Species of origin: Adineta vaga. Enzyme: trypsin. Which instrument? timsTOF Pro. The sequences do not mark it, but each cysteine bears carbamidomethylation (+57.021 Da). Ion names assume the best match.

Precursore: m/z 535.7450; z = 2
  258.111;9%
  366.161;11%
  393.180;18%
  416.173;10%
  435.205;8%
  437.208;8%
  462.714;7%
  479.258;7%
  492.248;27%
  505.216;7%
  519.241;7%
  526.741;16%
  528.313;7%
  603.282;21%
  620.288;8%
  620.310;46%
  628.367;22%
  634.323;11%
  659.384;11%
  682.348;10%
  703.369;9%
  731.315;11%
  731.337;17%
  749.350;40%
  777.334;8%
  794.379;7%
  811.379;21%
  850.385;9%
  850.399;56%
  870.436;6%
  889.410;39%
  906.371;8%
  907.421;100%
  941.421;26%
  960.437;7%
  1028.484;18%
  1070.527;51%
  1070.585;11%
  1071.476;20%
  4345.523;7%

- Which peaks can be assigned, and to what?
  y3 (393.180) | y4 (492.248) | prec-H2O++ (526.741) | y5-NH3 (603.282) | y5 (620.310) | y6-H2O (731.337) | y6 (749.350) | y7 (850.399) | y8-H2O (889.410) | b8-H2O (906.371) | y8 (907.421)

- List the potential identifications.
  YGTEQVMDK 99%

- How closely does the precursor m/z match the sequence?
  Using the theoretical m/z of 535.7448, one obtains an error of +0.4 ppm.

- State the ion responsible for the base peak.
  m/z 907.421 is y8: the last 8 residues (GTEQVMDK), charge 1+.

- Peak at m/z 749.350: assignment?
  At m/z 749.350: y6, corresponding to the last 6 residues (EQVMDK), charge 1+.